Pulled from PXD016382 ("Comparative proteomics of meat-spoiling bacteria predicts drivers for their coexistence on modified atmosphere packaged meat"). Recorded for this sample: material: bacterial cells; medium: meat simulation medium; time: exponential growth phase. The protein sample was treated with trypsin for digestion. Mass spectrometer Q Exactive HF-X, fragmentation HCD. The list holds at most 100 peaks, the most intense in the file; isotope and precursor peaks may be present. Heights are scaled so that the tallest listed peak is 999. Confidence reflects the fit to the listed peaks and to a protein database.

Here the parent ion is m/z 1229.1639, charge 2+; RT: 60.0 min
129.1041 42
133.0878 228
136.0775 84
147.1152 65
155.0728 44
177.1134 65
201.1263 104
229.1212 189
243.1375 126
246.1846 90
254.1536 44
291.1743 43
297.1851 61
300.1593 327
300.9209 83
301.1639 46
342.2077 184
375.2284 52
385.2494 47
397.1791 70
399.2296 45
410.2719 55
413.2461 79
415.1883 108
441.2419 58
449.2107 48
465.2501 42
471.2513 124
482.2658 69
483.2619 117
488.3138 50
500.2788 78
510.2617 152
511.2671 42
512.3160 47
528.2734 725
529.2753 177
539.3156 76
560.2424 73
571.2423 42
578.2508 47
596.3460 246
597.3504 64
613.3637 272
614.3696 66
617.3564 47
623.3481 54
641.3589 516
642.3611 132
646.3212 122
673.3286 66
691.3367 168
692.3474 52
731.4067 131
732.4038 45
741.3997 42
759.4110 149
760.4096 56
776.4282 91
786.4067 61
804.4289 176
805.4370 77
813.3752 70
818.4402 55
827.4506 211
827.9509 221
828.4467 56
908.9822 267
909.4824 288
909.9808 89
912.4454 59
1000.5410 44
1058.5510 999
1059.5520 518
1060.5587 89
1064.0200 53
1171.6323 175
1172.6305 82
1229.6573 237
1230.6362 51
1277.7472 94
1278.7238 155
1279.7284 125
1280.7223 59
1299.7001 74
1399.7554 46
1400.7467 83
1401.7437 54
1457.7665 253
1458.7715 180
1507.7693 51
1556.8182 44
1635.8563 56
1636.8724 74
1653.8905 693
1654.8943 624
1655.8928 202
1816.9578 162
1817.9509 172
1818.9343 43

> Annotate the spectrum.
129.10 → y1-H2O
136.08 → Y immonium
147.12 → y1
201.13 → a2
229.12 → b2
243.14 → int. LE
246.18 → y2
254.15 → int. PVG
300.16 → int. LEG
301.16 → int. LEG iso1
342.21 → b3
375.23 → y3
413.25 → int. ILEG
441.24 → int. IPTE
471.25 → b4
483.26 → int. PVGTQ
488.31 → y4
500.28 → a5
510.26 → b5-H2O
511.27 → b5-H2O iso1
528.27 → b5
529.28 → b5 iso1
571.24 → int. PTENE
596.35 → int. PVGTQI
597.35 → int. PVGTQI iso1
613.36 → a6
614.37 → a6 iso1
617.36 → y5
623.35 → b6-H2O
641.36 → b6
642.36 → b6 iso1
731.41 → y6
732.40 → y6 iso1
776.43 → a7
786.41 → b7-H2O
804.43 → b7
805.44 → b7 iso1
818.44 → y15-H2O++
827.45 → y15++
827.95 → y15++ iso1
828.45 → y15++ iso2
908.98 → y16++
909.48 → y16++ iso1
909.98 → y16++ iso2
1000.54 → b9
1058.55 → y9
1059.55 → y9 iso1
1060.56 → y9 iso2
1171.63 → y10
1172.63 → y10 iso1
1299.70 → y11
1399.76 → b13
1400.75 → y12
1401.74 → y12 iso1
1457.77 → y13
1458.77 → y13 iso1
1636.87 → y15-NH3
1653.89 → y15
1654.89 → y15 iso1
1655.89 → y15 iso2
1816.96 → y16
1817.95 → y16 iso1

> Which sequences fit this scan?
- DILEGIYPVGTQIPTENELEVK [very high]

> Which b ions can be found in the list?
b2, b3, b4, b5, b6, b7, b9 and b13.

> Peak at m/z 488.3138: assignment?
m/z: 488.3138 | Ion: y4 | Description: the last 4 residues (LEVK), charge 1+

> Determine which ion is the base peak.
The peak at m/z 1058.5510 belongs to y9, i.e. the last 9 residues (PTENELEVK), charge 1+.